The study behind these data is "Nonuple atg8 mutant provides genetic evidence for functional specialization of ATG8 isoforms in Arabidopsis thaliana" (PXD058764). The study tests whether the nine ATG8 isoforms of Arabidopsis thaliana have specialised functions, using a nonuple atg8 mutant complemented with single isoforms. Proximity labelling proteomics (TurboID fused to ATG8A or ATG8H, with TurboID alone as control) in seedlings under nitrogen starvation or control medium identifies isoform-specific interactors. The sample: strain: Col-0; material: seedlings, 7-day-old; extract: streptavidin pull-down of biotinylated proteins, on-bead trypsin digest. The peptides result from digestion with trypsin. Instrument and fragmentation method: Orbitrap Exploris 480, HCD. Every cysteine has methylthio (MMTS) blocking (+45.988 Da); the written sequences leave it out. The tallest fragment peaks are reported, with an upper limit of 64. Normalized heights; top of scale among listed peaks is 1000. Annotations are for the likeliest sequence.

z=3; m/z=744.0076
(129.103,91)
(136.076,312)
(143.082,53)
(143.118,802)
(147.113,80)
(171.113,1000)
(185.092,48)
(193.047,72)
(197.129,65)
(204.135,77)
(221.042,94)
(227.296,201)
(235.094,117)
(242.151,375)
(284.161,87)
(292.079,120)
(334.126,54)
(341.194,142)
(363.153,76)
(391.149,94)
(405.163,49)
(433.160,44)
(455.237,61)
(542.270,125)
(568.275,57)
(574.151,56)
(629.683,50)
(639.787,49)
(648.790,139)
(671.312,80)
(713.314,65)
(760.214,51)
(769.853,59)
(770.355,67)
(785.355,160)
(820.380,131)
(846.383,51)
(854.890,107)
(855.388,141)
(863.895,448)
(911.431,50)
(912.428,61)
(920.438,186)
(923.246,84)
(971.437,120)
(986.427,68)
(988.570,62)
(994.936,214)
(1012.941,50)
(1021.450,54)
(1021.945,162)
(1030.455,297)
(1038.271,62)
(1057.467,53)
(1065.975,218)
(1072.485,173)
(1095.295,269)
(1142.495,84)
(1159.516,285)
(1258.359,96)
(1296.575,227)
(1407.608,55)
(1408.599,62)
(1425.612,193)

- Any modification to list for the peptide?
  Modifications to report: none.

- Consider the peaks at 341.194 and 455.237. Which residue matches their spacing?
  The interval measures 114.043 and matches asparagine (N), residue mass 114.043.

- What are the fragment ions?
  147.113 y1, 204.135 y2, 341.194 y3, 455.237 y4, 542.270 y5, 671.312 y6, 785.355 y7, 971.437 y8, 1072.485 y9, 1159.516 y10, 1296.575 y11, 648.790 y11^2+, 1425.612 y12, 713.314 y12^2+, 769.853 y13^2+, 820.380 y14^2+, 863.895 y15^2+, 920.438 y16^2+, 994.936 y17^2+, 1030.455 y18^2+, 1065.975 y19^2+, 171.113 b2, 242.151 b3, 391.149 b4, 129.103 y1-H2O, 1142.495 y10-NH3, 639.787 y11-H2O^2+, 1407.608 y12-H2O, 1408.599 y12-NH3, 854.890 y15-H2O^2+, 855.388 y15-NH3^2+, 911.431 y16-H2O^2+, 986.427 y17-NH3^2+, 1021.450 y18-H2O^2+, 1021.945 y18-NH3^2+, 1057.467 y19-NH3^2+, 143.118 a2, 363.153 a4, 143.082 internal AA, 193.047 internal AC-CO, 221.042 internal AC, 292.079 internal AAC, 334.126 internal ACI, 405.163 internal AACI, 770.355 y13^2+ 13C

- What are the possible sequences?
  1) VAACISTIEHSTWNESNHGK - near certain, 99%

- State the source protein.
  Methylcrotonoyl-CoA carboxylase subunit alpha, mitochondrial (MCCA, Q42523), residues 510 to 529 (other genes whose proteins hold it: 2).

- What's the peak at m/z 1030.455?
  The ion observed at m/z 1030.455 is y18^2+. It represents the last 18 residues (ACISTIEHSTWNESNHGK), charge 2+.

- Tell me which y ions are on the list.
  y1, y2, y3, y4, y5, y6, y7, y8, y9, y10, y11, y12, y13, y14, y15, y16, y17, y18 and y19.

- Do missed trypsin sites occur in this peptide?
  The peptide contains none.